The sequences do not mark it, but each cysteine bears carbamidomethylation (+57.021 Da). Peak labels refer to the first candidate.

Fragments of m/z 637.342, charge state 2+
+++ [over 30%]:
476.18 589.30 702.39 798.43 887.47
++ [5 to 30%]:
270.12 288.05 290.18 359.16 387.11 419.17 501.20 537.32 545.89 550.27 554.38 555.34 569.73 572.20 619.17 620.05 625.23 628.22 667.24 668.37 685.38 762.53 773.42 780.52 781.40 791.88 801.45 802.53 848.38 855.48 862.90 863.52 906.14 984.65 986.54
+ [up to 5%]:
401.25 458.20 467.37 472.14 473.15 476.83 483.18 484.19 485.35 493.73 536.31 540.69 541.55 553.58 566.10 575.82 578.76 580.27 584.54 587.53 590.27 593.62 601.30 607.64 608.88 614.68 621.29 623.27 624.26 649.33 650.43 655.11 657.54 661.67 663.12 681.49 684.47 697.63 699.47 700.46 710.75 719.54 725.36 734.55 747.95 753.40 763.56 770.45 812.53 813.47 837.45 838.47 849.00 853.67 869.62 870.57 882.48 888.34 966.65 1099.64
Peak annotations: y2 (290.18), y3 (419.17), y4 (476.18), y5 (589.30), y6 (702.39), y7 (773.42), y8 (887.47), y9 (986.54), b3 (288.05), b5 (501.20), b6 (572.20), b7 (685.38), b8 (798.43), b9 (855.48), y4-H2O (458.20), b3-H2O (270.12), b5-H2O (483.18), b5-NH3 (484.19), b6-H2O (554.38), b6-NH3 (555.34), b7-NH3 (668.37), b8-H2O (780.52), b8-NH3 (781.40), b9-H2O (837.45), b4 or y7^2 (387.11), parent-H2O^2 (628.22), y5 iso1 (590.27), y8 iso1 (888.34)
Hits:
1. SSLVNAILGEDR: 99%
Bond coverage: 8 of 11; Measured neutral mass: 1272.669 Da; Stretches of unproven order: S1-L3, D11-R12

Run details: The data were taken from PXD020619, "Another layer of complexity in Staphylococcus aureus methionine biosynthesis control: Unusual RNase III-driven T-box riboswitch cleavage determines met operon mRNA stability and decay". The sample originates from Staphylococcus aureus subsp. aureus str. Newman. The protease here was trypsin. The experiment used CID for fragmentation. Fragment m/z values are accurate only to about 0.5.